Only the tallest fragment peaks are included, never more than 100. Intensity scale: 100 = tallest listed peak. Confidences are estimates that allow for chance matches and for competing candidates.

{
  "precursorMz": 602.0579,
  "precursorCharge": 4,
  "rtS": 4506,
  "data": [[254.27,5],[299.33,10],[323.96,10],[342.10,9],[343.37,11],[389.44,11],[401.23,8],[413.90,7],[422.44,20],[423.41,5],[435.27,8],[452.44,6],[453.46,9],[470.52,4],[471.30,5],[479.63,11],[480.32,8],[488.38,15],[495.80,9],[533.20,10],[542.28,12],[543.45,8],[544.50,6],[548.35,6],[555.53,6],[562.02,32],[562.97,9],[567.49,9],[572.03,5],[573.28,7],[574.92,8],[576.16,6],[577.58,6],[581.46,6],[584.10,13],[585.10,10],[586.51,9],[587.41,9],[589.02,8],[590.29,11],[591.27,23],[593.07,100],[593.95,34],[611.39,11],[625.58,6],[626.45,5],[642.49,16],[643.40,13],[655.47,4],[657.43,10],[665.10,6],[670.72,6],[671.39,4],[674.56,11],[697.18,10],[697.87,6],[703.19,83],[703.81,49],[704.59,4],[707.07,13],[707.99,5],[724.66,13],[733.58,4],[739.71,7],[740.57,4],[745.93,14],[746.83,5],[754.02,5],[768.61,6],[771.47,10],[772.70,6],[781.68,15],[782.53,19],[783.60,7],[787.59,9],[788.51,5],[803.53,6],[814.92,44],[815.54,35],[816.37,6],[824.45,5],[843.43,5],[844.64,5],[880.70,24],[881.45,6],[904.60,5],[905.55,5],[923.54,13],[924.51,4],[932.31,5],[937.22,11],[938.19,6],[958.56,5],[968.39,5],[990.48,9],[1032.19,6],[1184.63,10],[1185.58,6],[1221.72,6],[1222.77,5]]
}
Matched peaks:
343.37  y3 +PVK
471.30  y4 +K
542.28  y5 +A
657.43  y6 +D
843.43  y7 +W
422.44  y7 2+
958.56  y8 +D
1184.63  y10 +PE
593.07  y10 2+
642.49  y11 2+ +V
707.07  y12 2+ +E
771.47  y13 2+ +E
814.92  y14 2+ +S
880.70  y15 2+ +M
587.41  y15 3+
937.22  y16 2+ +L
703.19  y18 3+ +PH
745.93  y19 3+ +K
299.33  b2 +[Carbamidomethyl]-LK
533.20  b4 +PH
323.96  b5 2+ +L
389.44  b6 2+ +M
562.02  b9 2+ +SEE
1221.72  b10 +V
611.39  b10 2+
724.66  b12 2+ +PE
1032.19  b17 2+
923.54  b15-H2O 2+
1185.58  y10 M+1
1222.77  b10 M+1
Assignment: [Carbamidomethyl]-LKPHLMSEEVPEDWDAKPVK - 0.75
Measured neutral mass: 2404.202 Da

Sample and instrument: Derived from Magallana gigas. Conditions of this sample: material: gill mitochondria; extract: phosphoprotein-enriched mitochondrial proteins. The peptides result from digestion with trypsin. Fragmentation | CID. Fragment tolerance: 0.5 m/z.